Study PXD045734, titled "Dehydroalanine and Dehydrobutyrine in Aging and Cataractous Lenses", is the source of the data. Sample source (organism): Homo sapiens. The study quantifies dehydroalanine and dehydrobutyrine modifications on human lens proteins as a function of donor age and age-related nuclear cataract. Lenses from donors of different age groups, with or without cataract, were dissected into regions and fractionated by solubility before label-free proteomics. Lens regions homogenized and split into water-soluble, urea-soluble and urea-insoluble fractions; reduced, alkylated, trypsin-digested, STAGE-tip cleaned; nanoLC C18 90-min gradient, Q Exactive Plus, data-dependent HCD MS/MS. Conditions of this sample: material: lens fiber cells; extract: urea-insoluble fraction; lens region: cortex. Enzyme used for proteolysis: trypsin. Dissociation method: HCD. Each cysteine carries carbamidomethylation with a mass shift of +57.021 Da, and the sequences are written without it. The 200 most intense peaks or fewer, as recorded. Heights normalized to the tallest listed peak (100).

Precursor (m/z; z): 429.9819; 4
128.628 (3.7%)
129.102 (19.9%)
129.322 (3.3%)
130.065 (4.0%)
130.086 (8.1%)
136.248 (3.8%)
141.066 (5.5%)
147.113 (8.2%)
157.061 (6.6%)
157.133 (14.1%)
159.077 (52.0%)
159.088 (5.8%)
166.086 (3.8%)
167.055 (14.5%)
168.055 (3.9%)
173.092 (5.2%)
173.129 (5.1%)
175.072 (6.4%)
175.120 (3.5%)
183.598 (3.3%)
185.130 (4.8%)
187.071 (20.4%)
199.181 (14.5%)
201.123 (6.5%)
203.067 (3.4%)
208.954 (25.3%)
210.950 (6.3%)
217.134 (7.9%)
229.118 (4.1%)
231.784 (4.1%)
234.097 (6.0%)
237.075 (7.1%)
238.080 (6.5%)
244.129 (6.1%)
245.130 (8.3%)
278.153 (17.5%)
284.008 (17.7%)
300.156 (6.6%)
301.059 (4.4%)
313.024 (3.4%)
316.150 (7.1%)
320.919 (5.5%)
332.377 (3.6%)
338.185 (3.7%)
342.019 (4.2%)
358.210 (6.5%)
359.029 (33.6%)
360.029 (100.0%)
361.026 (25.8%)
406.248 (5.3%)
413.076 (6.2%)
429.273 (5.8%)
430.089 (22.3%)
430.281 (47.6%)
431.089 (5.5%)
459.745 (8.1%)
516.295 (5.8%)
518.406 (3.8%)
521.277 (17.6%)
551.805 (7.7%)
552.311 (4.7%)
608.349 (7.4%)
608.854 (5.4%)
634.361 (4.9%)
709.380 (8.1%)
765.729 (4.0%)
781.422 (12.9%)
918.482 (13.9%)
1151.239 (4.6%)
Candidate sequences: {"DALSDLALHFLN(deam)KMK": 0.99}
Intensity explained: 32%
Backbone bonds with an ion: 12 of 14
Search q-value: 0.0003
Protein's organism: Homo sapiens
Neutral mass: 1715.898 Da
Annotation:
| m/z | ion |
|---|---|
| 147.113 | y1 |
| 278.153 | y2 |
| 406.248 | y3 |
| 521.277 | y4 |
| 634.361 | y5 |
| 781.422 | y6 |
| 918.482 | y7 |
| 459.745 | y7²⁺ |
| 516.295 | y8²⁺ |
| 551.805 | y9²⁺ |
| 608.349 | y10²⁺ |
| 709.380 | y12²⁺ |
| 187.071 | b2 |
| 300.156 | b3 |
| 129.102 | y1-H2O |
| 130.086 | y1-NH3 |
| 159.077 | a2 |
| 316.150 | int LSD |
| 552.311 | y9²⁺+i |
| 608.854 | y10²⁺+i |